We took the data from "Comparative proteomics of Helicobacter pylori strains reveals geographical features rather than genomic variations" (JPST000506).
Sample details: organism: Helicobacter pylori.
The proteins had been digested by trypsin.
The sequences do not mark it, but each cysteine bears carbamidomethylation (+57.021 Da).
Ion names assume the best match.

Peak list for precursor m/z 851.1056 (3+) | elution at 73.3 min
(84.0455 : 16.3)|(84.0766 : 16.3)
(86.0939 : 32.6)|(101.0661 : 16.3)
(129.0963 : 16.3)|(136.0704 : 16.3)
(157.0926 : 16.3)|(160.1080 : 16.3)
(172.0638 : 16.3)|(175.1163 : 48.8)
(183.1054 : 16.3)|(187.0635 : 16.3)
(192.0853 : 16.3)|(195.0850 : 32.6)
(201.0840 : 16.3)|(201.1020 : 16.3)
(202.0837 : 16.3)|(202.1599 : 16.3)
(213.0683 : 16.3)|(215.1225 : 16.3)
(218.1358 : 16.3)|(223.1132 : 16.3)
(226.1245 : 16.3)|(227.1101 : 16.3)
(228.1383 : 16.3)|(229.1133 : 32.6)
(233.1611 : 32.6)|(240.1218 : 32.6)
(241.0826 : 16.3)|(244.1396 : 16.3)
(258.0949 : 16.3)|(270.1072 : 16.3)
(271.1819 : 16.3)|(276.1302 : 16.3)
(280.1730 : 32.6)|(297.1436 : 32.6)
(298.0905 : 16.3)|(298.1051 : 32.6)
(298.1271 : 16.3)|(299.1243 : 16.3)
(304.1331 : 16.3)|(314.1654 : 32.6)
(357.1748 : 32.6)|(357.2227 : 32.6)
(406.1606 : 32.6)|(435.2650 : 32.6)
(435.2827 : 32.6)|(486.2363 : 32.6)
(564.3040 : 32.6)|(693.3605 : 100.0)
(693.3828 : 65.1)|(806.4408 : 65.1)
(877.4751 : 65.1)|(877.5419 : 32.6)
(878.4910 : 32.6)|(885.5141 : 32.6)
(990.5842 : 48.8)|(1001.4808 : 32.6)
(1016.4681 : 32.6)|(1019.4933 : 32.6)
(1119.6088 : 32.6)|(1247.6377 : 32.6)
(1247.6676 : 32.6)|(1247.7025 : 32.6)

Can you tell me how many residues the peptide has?
22 residues long.

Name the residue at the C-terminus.
Arginine, R.

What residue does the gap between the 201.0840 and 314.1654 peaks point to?
The difference is 113.0814, which corresponds to leucine or isoleucine (L/I), residue mass 113.0841.

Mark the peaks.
{"y5+": 693.3605, "y6+": 806.4408, "y7+": 877.4751, "y1+": 175.1163, "immonium L/I": 86.0939, "b3+": 314.1654, "EVQ internal": 357.1748, "EEF internal": 406.1606, "y3+": 435.2650, "y4+": 564.3040, "b9-H2O+": 1001.4808, "b9+": 1019.4933, "y9+": 1119.6088, "y10+": 1247.6676, "b2+": 201.0840, "y3++": 218.1358}

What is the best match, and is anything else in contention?
AELSSQQFQGEVQELAIEEFLR
Estimated probability: 99%